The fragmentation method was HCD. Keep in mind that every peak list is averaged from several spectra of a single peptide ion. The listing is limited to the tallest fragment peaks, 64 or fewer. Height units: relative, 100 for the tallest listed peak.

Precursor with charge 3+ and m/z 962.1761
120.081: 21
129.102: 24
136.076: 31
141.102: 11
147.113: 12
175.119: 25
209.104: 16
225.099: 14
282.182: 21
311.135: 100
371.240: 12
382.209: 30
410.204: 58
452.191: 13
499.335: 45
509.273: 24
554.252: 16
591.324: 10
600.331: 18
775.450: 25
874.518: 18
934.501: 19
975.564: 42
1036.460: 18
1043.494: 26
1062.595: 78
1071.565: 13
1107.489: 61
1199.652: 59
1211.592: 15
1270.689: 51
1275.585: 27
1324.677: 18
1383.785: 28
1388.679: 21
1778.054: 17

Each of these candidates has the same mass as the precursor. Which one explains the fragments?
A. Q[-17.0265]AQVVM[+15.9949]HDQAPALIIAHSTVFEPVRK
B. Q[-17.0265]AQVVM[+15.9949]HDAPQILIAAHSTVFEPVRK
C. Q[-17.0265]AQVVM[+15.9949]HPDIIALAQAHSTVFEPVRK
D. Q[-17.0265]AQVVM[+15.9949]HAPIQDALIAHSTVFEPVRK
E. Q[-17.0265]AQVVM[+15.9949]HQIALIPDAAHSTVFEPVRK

The answer is Q[-17.0265]AQVVM[+15.9949]HDQAPALIIAHSTVFEPVRK, option A. The counts of b and y ions that match are 19 for A, 12 for B, 12 for C, 14 for D and 12 for E.

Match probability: 0.99
Explained peaks: 147.113 y1, 499.335 y4, 775.450 y6, 874.518 y7, 975.564 y8, 1062.595 y9, 1199.652 y10, 600.331 y10 2+, 1270.689 y11, 1383.785 y12, 1778.054 y16, 311.135 b3, 410.204 b4, 509.273 b5, 1036.460 b9, 1107.489 b10, 554.252 b10 2+, 1275.585 b12, 1388.679 b13, 129.102 y1-H2O, 591.324 y10-H2O 2+, 1043.494 b10-CH4SO, 1211.592 b12-CH4SO, 1324.677 b13-CH4SO, 382.209 a4, 209.104 internal AH, 225.099 internal HS, 282.182 internal PAL, 452.191 internal HDQA, 120.081 F immonium